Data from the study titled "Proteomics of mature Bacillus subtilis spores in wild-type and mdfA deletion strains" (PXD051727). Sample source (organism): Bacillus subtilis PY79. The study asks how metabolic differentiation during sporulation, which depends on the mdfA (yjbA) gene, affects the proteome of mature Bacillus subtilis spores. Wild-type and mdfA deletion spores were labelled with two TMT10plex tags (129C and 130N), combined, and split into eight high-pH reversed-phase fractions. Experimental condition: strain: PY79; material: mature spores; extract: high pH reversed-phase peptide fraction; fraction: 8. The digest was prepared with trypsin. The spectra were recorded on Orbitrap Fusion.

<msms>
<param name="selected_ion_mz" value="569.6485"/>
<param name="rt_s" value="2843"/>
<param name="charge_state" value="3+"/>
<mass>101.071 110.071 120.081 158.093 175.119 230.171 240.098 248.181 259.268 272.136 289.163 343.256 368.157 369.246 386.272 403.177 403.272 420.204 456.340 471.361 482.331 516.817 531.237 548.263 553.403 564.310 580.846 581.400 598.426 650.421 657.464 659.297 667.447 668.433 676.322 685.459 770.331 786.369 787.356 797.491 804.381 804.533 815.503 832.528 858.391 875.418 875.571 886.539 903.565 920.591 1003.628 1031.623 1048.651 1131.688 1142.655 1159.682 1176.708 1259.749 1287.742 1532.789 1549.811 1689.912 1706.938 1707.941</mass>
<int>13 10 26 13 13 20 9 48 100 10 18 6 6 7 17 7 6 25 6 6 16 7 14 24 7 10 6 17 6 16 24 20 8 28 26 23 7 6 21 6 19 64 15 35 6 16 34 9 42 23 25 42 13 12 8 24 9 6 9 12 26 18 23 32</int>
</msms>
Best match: (tmt)-RLVSFAQQQMGGR
ID confidence: confident
PTMs: a TMT 6/10/11-plex tag on the N-terminus
Formula: C70[13C]4H124N23[15N]O20S
Theoretical neutral mass: 1705.9249 Da
Precursor mass error: -0.7 ppm
Explained intensity: 69%
Protein: Small, acid-soluble spore protein B (sspB, P04832)
Taxon: Bacillus subtilis
Observed mass: 1705.924 Da
Fragment assignments: 101.071 = Imm-Q, 120.081 = Imm-F, 158.093 = y1-NH3, 175.119 = y1, 230.171 = tag ion, 272.136 = y3-NH3, 289.163 = y3, 386.272 = b1, 403.177 = y4-NH3, 420.204 = y4, 471.361 = a2, 482.331 = b2-NH3, 531.237 = y5-NH3, 548.263 = y5, 581.400 = b3-NH3, 598.426 = b3, 657.464 = a4, 659.297 = y6-NH3, 667.447 = b4-H2O, 668.433 = b4-NH3, 676.322 = y6, 685.459 = b4, 787.356 = y7-NH3, 804.381 = y7, 804.533 = a5, 815.503 = b5-NH3, 832.528 = b5, 858.391 = y8-NH3, 875.418 = y8, 875.571 = a6, 886.539 = b6-NH3, 903.565 = b6, 1003.628 = a7, 1031.623 = b7, 1131.688 = a8, 1142.655 = b8-NH3, 1159.682 = b8, 1259.749 = a9, 1287.742 = b9, 1706.938 = p, 1707.941 = p isotope